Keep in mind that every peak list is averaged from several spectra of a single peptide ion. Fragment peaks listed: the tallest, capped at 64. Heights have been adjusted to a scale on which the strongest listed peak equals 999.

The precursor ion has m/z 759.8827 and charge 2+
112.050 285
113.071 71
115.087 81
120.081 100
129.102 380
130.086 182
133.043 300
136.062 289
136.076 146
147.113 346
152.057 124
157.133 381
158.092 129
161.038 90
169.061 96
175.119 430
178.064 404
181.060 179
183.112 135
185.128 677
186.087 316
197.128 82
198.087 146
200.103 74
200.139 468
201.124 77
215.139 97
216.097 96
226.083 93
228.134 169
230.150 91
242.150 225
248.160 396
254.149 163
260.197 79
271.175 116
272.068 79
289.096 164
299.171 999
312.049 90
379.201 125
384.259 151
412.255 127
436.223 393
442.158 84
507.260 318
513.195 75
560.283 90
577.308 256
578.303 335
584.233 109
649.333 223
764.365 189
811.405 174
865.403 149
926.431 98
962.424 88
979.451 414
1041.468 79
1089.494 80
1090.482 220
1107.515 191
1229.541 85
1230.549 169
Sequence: IANLQNTDAAAGMTK
Certainty: near certain, 99%
Formula: C62H107N19O23S
Explained intensity: 61%
Bond coverage: 12 of 14
Residues whose order the peaks leave open: I1-A2
Peak identities: 129.102: y1-18 | 130.086: y1-17 | 147.113: y1 | 157.133: a2 | 158.092: int. AN-28 | 185.128: b2 | 186.087: int. AN | 198.087: int. NT-18 | 200.103: int. AAG | 200.139: int. NL-28 | 216.097: int. NT | 228.134: int. NL | 230.150: y2-18 | 242.150: int. LQ | 248.160: y2 | 271.175: a3 | 299.171: b3 | 379.201: y3 | 384.259: a4 | 412.255: b4 | 436.223: y4 | 507.260: y5 | 560.283: y6-18 | 649.333: y7 | 764.365: y8 | 865.403: y9 | 962.424: y10-17 | 979.451: y10 | 1089.494: y11-18 | 1090.482: y11-17 | 1107.515: y11

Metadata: Taxon: Escherichia coli. Fragmentation type: HCD.